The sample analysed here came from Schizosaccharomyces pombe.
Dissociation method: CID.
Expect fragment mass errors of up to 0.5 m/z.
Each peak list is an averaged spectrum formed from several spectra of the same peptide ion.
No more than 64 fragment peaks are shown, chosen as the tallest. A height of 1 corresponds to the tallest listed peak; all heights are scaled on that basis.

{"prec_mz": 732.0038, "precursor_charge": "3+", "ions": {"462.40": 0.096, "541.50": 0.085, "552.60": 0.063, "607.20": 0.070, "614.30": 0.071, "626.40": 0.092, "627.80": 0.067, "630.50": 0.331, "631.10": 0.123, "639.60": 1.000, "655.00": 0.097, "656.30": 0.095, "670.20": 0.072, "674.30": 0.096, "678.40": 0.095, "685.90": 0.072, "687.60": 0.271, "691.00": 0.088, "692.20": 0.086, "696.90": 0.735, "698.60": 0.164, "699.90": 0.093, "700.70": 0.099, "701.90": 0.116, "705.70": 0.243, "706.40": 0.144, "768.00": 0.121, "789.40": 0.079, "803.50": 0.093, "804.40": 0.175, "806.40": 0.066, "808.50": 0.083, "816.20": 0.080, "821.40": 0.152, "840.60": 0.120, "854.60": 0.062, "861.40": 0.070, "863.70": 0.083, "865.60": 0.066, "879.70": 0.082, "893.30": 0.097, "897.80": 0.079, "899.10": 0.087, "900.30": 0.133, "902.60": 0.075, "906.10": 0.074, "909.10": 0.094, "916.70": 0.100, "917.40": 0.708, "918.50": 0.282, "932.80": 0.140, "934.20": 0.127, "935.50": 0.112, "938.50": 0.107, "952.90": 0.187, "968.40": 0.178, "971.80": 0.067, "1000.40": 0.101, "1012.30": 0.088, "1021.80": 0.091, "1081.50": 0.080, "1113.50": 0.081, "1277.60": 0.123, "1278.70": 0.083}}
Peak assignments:
462.40,y4
706.40,y6 +DE
821.40,y7 +D
1081.50,y9 +FL
541.50,y9 2+
1277.60,y11 +PV
639.60,y11 2+
804.40,b7
1113.50,b10 +IPV
952.90,b17 2+
678.40,b12-H2O 2+
630.50,y11-H2O 2+ or b11 2+
917.40,b8 or b16 2+
1278.70,y11 13C
Best hit: LQDEC(cam)SAIPVFLDDETADR [probable, 90%]
PTMs: carbamidomethylation on C5; Explained intensity: 36%; Backbone bonds with an ion: 7 of 18; From protein: Alpha,alpha-trehalose-phosphate synthase [UDP-forming] (tps1, P40387); Order not fixed by the main ion series: L1-A7, P9-V10, F11-L12, D14-E15, T16-A17, D18-R19